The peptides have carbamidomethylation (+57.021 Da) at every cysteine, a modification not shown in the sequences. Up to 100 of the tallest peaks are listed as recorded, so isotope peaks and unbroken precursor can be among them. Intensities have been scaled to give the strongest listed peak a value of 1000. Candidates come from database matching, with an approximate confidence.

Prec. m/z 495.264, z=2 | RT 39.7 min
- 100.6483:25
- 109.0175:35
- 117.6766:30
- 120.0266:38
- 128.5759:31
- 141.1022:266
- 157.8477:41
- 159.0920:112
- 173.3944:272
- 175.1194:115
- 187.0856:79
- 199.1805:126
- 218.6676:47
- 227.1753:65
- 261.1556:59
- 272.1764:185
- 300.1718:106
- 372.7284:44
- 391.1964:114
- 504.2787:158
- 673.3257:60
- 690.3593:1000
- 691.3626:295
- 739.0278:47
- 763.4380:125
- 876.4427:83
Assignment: LWWLTDR - firm
PTMs: none
Formula: C48H68N12O11
Calculated monoisotopic mass: 988.5131 Da
Share of listed intensity explained: 61%
Cleavages seen: 5 of 6
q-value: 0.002
Protein: ATP-binding protein (FEAC_18530, A0A0D8FTV0)
Position in protein: 41-47
Organism: Ferrimicrobium acidiphilum
Neutral mass: 988.513 Da
Fragment annotation: 690.3593 = y5; 691.3626 = y5+i; 272.1764 = a2; 504.2787 = y4; 175.1194 = y1; 391.1964 = y3; 159.0920 = imm(W); 300.1718 = b2; 876.4427 = y6

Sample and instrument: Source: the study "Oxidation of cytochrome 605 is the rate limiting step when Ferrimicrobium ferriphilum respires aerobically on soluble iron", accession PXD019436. The sample comes from Ferrimicrobium acidiphilum DSM 19497. Recorded for this sample: run type: fraction series; strain: DSM 19497; material: cells; fraction: basic reverse phase fraction 06. Proteins were cut into peptides with trypsin. How were the spectra acquired? On Orbitrap Fusion, using HCD.